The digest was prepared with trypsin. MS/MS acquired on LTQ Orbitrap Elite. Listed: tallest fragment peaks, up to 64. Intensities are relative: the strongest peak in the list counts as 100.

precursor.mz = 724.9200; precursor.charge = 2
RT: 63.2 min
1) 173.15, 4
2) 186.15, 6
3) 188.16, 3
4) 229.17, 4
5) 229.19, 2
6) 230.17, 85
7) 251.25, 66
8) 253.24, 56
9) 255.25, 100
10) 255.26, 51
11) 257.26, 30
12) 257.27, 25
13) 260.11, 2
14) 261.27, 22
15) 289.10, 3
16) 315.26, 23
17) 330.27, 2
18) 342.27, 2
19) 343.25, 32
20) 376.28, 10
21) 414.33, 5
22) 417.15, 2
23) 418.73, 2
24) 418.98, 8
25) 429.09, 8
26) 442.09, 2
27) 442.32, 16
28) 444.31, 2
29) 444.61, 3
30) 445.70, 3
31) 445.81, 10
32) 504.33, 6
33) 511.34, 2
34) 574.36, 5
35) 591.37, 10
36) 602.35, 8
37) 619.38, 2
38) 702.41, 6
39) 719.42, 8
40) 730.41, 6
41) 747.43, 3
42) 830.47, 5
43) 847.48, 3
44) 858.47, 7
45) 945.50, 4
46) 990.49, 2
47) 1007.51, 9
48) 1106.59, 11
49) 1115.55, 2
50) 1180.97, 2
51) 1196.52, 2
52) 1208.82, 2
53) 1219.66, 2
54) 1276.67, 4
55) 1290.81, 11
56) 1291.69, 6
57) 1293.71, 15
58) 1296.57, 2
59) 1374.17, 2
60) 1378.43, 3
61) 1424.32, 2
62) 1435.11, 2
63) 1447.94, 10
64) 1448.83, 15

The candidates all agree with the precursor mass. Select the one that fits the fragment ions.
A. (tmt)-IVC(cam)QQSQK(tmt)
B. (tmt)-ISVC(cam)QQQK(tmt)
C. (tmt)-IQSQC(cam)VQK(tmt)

Choice A ((tmt)-IVC(cam)QQSQK(tmt)). Count of matched b and y ions: 13 for A, 5 for B and 5 for C.

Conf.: 0.99
Peak annotations: tag ion at 230.17, a1 at 315.26, b1 at 343.25, y1 at 376.28, a2 at 414.33, int(C(cam)QQ) at 417.15, b2 at 442.32, y2 at 504.33, a3 at 574.36, y3 at 591.37, b3 at 602.35, y4 at 719.42, b4 at 730.41, a5 at 830.47, y5 at 847.48, b5 at 858.47, b6 at 945.50, y6-NH3 at 990.49, y6 at 1007.51, y7 at 1106.59, p at 1448.83